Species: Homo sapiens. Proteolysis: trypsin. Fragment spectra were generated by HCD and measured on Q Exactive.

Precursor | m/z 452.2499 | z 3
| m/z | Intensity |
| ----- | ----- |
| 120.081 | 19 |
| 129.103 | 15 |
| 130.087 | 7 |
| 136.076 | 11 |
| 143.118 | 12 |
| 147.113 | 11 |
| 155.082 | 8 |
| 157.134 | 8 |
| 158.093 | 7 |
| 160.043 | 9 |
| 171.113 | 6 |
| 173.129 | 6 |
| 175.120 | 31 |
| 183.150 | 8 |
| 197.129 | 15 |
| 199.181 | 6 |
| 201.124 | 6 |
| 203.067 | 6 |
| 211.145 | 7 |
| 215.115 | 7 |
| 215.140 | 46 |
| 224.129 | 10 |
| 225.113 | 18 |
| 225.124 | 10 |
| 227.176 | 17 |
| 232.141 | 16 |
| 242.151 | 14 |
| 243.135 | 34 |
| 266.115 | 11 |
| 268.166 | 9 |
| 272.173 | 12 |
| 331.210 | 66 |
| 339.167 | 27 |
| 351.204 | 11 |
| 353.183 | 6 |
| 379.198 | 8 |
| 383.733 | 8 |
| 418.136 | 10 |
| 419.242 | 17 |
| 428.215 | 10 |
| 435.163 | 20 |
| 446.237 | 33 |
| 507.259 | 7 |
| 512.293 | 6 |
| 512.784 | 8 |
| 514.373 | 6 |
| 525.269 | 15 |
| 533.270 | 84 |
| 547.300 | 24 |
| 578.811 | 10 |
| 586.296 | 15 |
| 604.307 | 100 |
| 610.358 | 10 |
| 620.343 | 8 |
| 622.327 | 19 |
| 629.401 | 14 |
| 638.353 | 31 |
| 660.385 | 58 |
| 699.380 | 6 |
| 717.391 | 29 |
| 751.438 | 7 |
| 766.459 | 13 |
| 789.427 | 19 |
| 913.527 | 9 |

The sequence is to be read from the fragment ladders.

The precursor at m/z 452.2499, charge 3+, has a neutral mass of 1353.728 Da.

Reading the y ions from the C-terminus, with water plus a proton (19.018) as the start:
y1 175.120: +156.102 = R
y2 232.141: +57.021 = G
y3 331.210: +99.069 = V
y4 446.237: +115.027 = D
y5 533.270: +87.033 = S
y6 604.307: +71.037 = A
y7 717.391: +113.084 = L/I
Last y ion to whole peptide (MH+): 637.34 = a gap, not read here

For the b series, read from the N-terminus and start from a proton (1.007):
b(n) 242.151: +241.144 = possibly L/I + Q (order not shown)
b(n) 428.215: +186.064 = possibly W, or A + D, or E + G (order not shown)
b(n) 525.269: +97.054 = P
b(n) 638.353: +113.084 = L/I
b(n) 751.438: +113.085 = L/I

From these steps alone: [241.144 Da][186.064 Da]PLLASDVGR. I and L are not distinguished.

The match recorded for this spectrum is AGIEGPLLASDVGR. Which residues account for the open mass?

Gap 241.144 -> AGI (241.143)
Gap 186.064 -> EG (186.064)
Peptide mass: 1353.725 Da (calculated).

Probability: 0.99
What each peak is: GI-CO internal (143.118), GP internal (155.082), y1-NH3 (158.093), GI internal (171.113), y1 (175.120), PL-CO internal (183.150), LL-CO internal (199.181), SD internal (203.067), PL internal (211.145), y2-NH3 (215.115), IE-CO internal (215.140), IE-H2O internal (225.124), LL internal (227.176), y2 (232.141), b3 (242.151), IE internal (243.135), GPL internal (268.166), y3 (331.210), b4-H2O (353.183), b5 (428.215), y4 (446.237), b6-H2O (507.259), b6 (525.269), y5 (533.270), y6-H2O (586.296), y6 (604.307), a7 (610.358), b7-H2O (620.343), b7 (638.353), y7-H2O (699.380), y7 (717.391), b8 (751.438)